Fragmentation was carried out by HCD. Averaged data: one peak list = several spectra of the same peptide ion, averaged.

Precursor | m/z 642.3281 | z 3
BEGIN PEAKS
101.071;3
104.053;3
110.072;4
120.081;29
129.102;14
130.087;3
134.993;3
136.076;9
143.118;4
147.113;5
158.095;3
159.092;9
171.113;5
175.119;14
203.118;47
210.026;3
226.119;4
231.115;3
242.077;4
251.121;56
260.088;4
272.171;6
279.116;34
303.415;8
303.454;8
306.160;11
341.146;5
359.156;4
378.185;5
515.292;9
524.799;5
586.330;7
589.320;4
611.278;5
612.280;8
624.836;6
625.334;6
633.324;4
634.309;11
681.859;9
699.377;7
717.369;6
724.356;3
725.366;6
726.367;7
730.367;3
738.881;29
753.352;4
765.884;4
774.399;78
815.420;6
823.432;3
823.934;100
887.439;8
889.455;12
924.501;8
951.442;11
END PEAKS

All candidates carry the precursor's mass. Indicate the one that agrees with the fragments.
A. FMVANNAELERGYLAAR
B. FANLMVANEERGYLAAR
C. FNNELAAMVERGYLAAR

Answer: A (FMVANNAELERGYLAAR).

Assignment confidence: 99%
Interpreted peaks:
175.119  y1
524.799  y9^2
589.320  y10^2
624.836  y11^2
681.859  y12^2
738.881  y13^2
774.399  y14^2
823.934  y15^2
889.455  y16^2
279.116  b2
378.185  b3
158.095  y1-NH3
730.367  y13-NH3^2
765.884  y14-NH3^2
815.420  y15-NH3^2
251.121  a2
143.118  int(VA-CO)
171.113  int(VA)
203.118  int(MV-CO)
231.115  int(MV)
104.053  imm M
120.081  imm F
136.076  imm Y
625.334  y11^2+i